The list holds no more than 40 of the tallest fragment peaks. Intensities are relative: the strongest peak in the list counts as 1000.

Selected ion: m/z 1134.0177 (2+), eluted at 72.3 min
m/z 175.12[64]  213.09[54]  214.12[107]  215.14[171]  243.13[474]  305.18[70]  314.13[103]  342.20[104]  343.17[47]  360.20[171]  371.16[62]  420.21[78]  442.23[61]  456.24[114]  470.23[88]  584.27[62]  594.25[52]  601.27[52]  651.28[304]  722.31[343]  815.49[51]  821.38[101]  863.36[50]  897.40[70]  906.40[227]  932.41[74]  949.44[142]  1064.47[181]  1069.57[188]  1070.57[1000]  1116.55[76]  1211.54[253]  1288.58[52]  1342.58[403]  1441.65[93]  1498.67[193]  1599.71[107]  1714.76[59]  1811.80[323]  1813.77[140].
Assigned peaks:
305.18,y3
420.21,y4
594.25,y5
651.28,y6
722.31,y7
821.38,y8
949.44,y9
1064.47,y10
1211.54,y11
1342.58,y12
1441.65,y13
1498.67,y14
1599.71,y15
1811.80,y17
906.40,y17²⁺
243.13,b2
342.20,b3
456.24,b4
932.41,y9-NH3
897.40,y17-H2O²⁺
215.14,a2
213.09,internal-PD
214.12,internal-VN
314.13,internal-PDT
371.16,internal-PDTG
470.23,internal-PDTGV
601.27,internal-PDTGVM
Potential peptides:
  LEVNPDTGVMFDQVAGC[Propionamide]DSAK | very likely, 90%
Mods: propionamide on C17 | Molecular formula: C95H151N25O35S2 | Backbone bonds with an ion: 16 of 20 | Neutral mass: 2266.021 Da | Order taken from the database: L1-E2, P5-D6, S19-K21

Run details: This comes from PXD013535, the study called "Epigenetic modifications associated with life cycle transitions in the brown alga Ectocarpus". Sample organism: Ectocarpus siliculosus. Recorded for this sample: strain: Ec32; material: histones from isolated nuclei; extract: acid-extracted histones, SDS-PAGE gel band, protease digest. Cleaved with trypsin. Peptides were fragmented with HCD and the spectra were recorded on Q Exactive HF-X.